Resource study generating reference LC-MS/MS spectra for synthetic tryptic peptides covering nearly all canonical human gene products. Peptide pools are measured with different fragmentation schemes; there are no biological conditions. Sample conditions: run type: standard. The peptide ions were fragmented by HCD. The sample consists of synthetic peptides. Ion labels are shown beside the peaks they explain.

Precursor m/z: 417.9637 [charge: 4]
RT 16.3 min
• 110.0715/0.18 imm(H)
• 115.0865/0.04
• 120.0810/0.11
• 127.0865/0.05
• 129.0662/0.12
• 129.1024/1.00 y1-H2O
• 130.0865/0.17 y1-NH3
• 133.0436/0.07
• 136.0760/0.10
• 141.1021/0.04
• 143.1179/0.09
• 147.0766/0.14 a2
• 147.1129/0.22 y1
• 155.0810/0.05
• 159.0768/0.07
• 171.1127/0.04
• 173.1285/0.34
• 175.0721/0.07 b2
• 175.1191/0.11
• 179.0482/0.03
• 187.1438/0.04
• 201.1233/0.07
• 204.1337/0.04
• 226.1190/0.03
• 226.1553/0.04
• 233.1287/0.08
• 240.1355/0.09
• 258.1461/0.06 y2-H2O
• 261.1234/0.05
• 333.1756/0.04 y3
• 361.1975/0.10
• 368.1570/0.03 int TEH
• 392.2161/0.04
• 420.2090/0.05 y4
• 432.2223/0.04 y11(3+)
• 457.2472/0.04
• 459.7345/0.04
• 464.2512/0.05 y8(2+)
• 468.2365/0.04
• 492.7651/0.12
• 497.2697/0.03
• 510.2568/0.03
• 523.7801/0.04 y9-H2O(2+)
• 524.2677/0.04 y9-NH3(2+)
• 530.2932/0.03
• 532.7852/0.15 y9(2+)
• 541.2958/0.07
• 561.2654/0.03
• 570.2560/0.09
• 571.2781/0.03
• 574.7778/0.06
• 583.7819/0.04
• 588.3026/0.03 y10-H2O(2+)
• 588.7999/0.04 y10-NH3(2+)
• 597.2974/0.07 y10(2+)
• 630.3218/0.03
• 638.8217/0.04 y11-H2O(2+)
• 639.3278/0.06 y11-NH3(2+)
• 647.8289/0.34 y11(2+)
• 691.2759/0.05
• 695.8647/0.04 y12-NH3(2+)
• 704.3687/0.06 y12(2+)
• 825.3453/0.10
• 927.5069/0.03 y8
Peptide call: SSSLTEHLRTHSGEK, 99%
Molecular formula: C68H113N23O26
Precursor mass error: +1.8 ppm
Intensity explained: 53%
Measured neutral mass: 1667.826 Da
Order taken from the database: L8-H11, G13-E14